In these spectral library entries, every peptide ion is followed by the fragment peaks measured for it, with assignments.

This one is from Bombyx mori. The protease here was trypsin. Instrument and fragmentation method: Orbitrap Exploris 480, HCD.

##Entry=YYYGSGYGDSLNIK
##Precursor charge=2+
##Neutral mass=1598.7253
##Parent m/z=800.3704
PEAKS
159.091 <2>
175.120 <6>
183.149 <2>
193.097 <3> "internal-YG-CO"
200.140 <3> "internal-LN-CO"
217.134 <2>
221.093 <8> "internal-YG"
226.119 <5>
228.135 <7> "internal-LN"
260.197 <5> "y(2)"
290.112 <3> "internal-YGS-H2O"
294.182 <2>
299.140 <100> "a(2)"
308.125 <4> "internal-YGS"
315.167 <2> "internal-SLN"
327.135 <32> "b(2)"
337.152 <3>
339.136 <2>
339.204 <3>
357.216 <3> "y(3)-NH3"
365.148 <2> "internal-YGSG"
374.241 <9> "y(3)"
384.156 <3> "internal-YYG"
417.182 <2>
444.239 <2>
445.182 <2>
453.181 <2>
468.248 <3>
482.208 <2>
487.221 <2>
487.329 <5> "y(4)"
500.212 <4>
528.213 <2>
572.358 <4>
574.359 <14> "y(5)"
578.279 <2>
614.353 <14>
626.807 <2>
628.308 <2> "y(12)-H2O²⁺"
687.383 <3>
689.387 <4> "y(6)"
693.403 <2>
736.348 <13>
746.409 <21> "y(7)"
782.443 <26>
891.482 <3>
892.470 <2>
896.390 <2>
909.472 <8> "y(8)"
910.487 <3>
964.462 <2>
966.492 <17> "y(9)"
1053.525 <15> "y(10)"
1092.533 <4> "y(11)-H2O"
1110.546 <36> "y(11)"
1117.579 <2>
1126.563 <2>
1127.536 <3>
1174.586 <5>
1175.608 <2>
1255.604 <3> "y(12)-H2O"
1256.632 <2>
1273.613 <32> "y(12)"
1436.723 <2>
Reliability: high, 99%

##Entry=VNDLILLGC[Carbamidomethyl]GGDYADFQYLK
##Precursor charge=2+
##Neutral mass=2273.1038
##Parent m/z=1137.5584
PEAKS
169.098 <11>
169.134 <8>
197.129 <10>
199.181 <12> "internal-LI-CO"
214.119 <13> "b(2)"
227.176 <19> "internal-LI"
229.119 <10> "internal-DL"
230.078 <12> "internal-ND"
240.135 <17>
260.198 <9> "y(2)"
268.166 <8>
315.168 <7>
329.147 <100> "b(3)"
339.205 <16>
340.261 <9> "internal-LIL"
342.204 <17> "internal-DLI"
343.162 <44> "internal-NDL"
355.162 <32>
358.211 <32>
397.210 <18>
414.236 <22> "a(4)"
423.262 <14> "y(3)"
425.204 <11> "b(4)-NH3"
436.220 <7>
439.217 <12>
442.231 <55> "b(4)"
454.231 <36>
456.245 <49> "internal-NDLI"
469.248 <9>
510.295 <21>
525.269 <23>
527.326 <16>
538.291 <11> "b(5)-NH3"
551.320 <16> "y(4)"
552.309 <11>
553.300 <16>
555.314 <39> "b(5)"
569.331 <21>
623.380 <10>
624.336 <15>
625.349 <13>
651.378 <9> "b(6)-NH3"
668.402 <17> "b(6)"
696.407 <28>
697.410 <30>
698.396 <46> "y(5)"
809.498 <7>
810.500 <10>
813.418 <17> "y(6)"
884.458 <13> "y(7)"
939.539 <8>
1047.519 <20> "y(8)"
1140.661 <7>
1219.572 <9> "y(10)"
1276.590 <25> "y(11)"
1436.621 <16> "y(12)"
1493.642 <81> "y(13)"
1606.726 <33> "y(14)"
1648.960 <21>
1649.949 <46>
1650.941 <53>
1651.901 <13>
1719.828 <35>
1721.923 <23>
Reliability: high, 99%

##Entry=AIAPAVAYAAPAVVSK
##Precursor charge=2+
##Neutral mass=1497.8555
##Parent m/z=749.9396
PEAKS
152.082 <3>
157.134 <42> "a(2)"
169.098 <100> "internal-AP"
171.113 <6> "internal-AV"
175.120 <4>
185.129 <51> "b(2)"
186.124 <10>
217.082 <3>
234.146 <16> "y(2)"
235.108 <4> "internal-AY"
240.135 <33> "internal-APA"
240.171 <13>
242.151 <4> "internal-AVA"
256.166 <14> "b(3)"
268.166 <72> "internal-PAV"
270.110 <4>
282.183 <4> "internal-IAP"
306.145 <10> "internal-AYA"
310.177 <5>
311.171 <8> "internal-AAPA"
311.209 <22>
333.214 <18> "y(3)"
339.203 <55> "internal-APAV"
353.218 <6> "b(4)"
367.235 <13> "internal-PAVV"
377.180 <7> "internal-AYAA"
382.249 <7>
403.197 <5> "internal-YAAP"
405.215 <4> "internal-AVAY"
410.239 <26>
424.251 <7>
431.232 <4>
432.285 <8> "y(4)"
438.273 <6>
452.290 <3>
454.269 <4> "internal-PAVVS"
474.265 <7>
476.254 <6>
481.275 <7>
495.334 <5> "a(6)"
502.267 <13> "internal-PAVAY"
509.310 <6>
523.324 <8> "b(6)"
545.295 <9>
573.305 <23> "internal-PAVAYA"
582.362 <3> "y(6)-H2O"
600.373 <71> "y(6)"
616.345 <5>
622.357 <10> "y(13)²⁺"
644.342 <25>
671.411 <36> "y(7)"
672.395 <13>
715.382 <5>
742.448 <43> "y(8)"
743.434 <16>
812.435 <5>
905.512 <60> "y(9)"
911.503 <4>
915.515 <3>
976.549 <77> "y(10)"
1075.617 <25> "y(11)"
1146.655 <15> "y(12)"
1169.641 <3>
1243.711 <16> "y(13)"
Reliability: high, 99%

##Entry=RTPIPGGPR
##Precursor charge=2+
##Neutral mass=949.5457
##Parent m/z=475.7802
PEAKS
102.055 <15>
110.072 <29>
112.087 <30> "immonium R-NH3"
115.087 <18>
120.081 <26>
129.066 <10>
129.102 <51>
130.087 <20>
136.076 <24>
140.082 <11>
147.113 <29>
157.109 <28> "y(1)-H2O"
158.093 <12> "y(1)-NH3"
159.092 <18>
171.113 <10>
175.119 <100> "y(1)"
197.129 <22>
201.124 <14>
208.108 <19>
213.136 <10>
215.139 <42>
226.119 <11>
229.118 <9>
233.114 <9>
243.135 <15>
250.119 <10>
255.146 <11> "y(2)-NH3"
261.158 <9>
285.168 <14>
289.206 <12>
307.673 <13>
361.184 <9>
393.705 <51>
407.714 <8>
424.219 <17>
444.221 <45>
453.768 <36>
458.245 <15>
464.256 <12>
466.243 <17> "y(5)-NH3"
466.779 <31> "p-H2O²⁺"
467.272 <46> "p-NH3²⁺"
468.295 <19> "b(4)"
470.230 <20>
470.563 <14>
483.270 <23> "y(5)"
491.749 <9>
511.265 <14>
553.262 <11>
561.296 <9>
571.274 <23>
612.309 <21>
618.808 <9>
626.299 <17>
635.300 <14>
640.306 <36>
666.348 <32>
679.394 <13> "b(7)"
690.285 <9>
693.408 <36> "y(7)"
707.315 <14>
721.329 <11>
794.453 <26> "y(8)"
891.508 <12>
Reliability: high, 99%